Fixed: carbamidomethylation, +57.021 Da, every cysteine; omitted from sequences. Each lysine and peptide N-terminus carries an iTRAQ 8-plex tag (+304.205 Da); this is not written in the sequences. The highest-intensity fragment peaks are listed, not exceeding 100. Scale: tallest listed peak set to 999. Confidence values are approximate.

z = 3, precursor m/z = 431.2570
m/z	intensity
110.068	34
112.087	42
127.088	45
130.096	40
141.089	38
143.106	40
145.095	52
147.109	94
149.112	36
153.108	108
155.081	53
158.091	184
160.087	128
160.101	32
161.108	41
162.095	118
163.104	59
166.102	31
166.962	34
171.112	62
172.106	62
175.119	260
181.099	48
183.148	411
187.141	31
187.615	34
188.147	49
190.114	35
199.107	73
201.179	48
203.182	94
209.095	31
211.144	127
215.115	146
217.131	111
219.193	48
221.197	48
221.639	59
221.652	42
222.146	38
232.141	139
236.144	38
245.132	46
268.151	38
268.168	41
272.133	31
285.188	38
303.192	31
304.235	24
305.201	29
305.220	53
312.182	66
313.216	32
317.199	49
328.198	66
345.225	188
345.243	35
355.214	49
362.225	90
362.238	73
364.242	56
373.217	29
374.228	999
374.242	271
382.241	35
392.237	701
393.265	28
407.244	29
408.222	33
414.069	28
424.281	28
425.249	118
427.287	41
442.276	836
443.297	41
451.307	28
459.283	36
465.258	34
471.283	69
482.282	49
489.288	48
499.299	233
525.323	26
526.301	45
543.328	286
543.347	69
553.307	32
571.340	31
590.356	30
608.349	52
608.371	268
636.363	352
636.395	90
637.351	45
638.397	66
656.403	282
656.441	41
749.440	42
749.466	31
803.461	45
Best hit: SPFITPIGR
Certainty: 99%
Modified residues: only the fixed ones
Formula: C53[13C]7H98N15[15N]O15
Theoretical neutral mass: 1290.7603 Da
Error: -8.6 ppm
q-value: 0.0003
Neutral mass: 1290.749 Da
Residues the ladder does not order: none
Peak assignments: immonium R-NH3 112.087; y1-NH3 158.091; int. IG 171.112; y1 175.119; int. PI-CO 183.148; int. TP 199.107; int. PI 211.144; y2-NH3 215.115; y4^2 221.639; y2 232.141; y3-NH3 328.198; y3 345.225; b1 392.237; precursor-H2O^3 425.249; y4 442.276; b2-H2O 471.283; b2 489.288; y5-H2O 525.323; y5-NH3 526.301; y5 543.328; a3 608.371; b3 636.363; y6-H2O 638.397; y6 656.403; b4 749.440

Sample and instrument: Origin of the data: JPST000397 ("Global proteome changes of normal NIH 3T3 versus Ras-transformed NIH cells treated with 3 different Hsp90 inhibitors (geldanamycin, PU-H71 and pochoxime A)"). Material from Mus musculus was analysed. Digested with trypsin. Note that the instrument was TripleTOF 5600.